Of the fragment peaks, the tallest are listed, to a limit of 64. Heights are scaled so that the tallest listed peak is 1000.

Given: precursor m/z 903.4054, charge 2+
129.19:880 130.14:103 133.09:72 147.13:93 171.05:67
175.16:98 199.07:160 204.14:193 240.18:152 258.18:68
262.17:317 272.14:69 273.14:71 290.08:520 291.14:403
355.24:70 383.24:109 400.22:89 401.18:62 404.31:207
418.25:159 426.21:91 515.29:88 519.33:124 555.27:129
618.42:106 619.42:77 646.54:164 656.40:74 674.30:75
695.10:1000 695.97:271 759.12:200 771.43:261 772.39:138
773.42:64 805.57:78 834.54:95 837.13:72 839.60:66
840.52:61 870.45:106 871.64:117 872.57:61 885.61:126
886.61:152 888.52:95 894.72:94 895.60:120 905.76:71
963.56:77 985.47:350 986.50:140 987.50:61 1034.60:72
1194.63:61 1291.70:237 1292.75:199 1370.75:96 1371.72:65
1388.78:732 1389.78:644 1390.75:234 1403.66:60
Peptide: C(cam)EKPPC(cam)AETDVDLSGK, firm, 99%
Modifications: carbamidomethylation on C1 and carbamidomethylation on C6; Molecular formula: C73H120N20O29S2; Calculated monoisotopic mass: 1804.7972 Da; Precursor mass error: -0.5 ppm; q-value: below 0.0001; Source protein: Uncharacterized protein (TGME49_293540, A0A125YQW3); Position in protein: 140-155; Taxon: Toxoplasma gondii; Observed mass: 1804.796 Da; Order taken from the database: C1-E2, T9-D10, L13-S14
Marked peaks: y1+ +K (147.13), y2+ +G (204.14), y4+ +LS (404.31), y5+ +D (519.33), y6+ +V (618.42), y8+ +TD (834.54), y9+ +E (963.56), y10+ +A (1034.60), y11+ +C(cam) (1194.63), y12+ +P (1291.70), y12++ (646.54), y13+ +P (1388.78), y13++ (695.10), y14++ +K (759.12), b2+ +C(cam)E (290.08), b3+ +K (418.25), b4+ +P (515.29), y1-H2O+ (129.19), y13-H2O+ (1370.75), b2-H2O+ (272.14), b3-H2O+ (400.22), a1+ (133.09), a2+ (262.17), precursor-H2O++ (894.72), y12+ isotope (1292.75), y13+ isotope (1389.78)

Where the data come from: Sample source (organism): Toxoplasma gondii. Peptides were produced with trypsin as the protease. MS/MS acquired on Orbitrap Eclipse. Fragment m/z values are accurate only to about 0.5.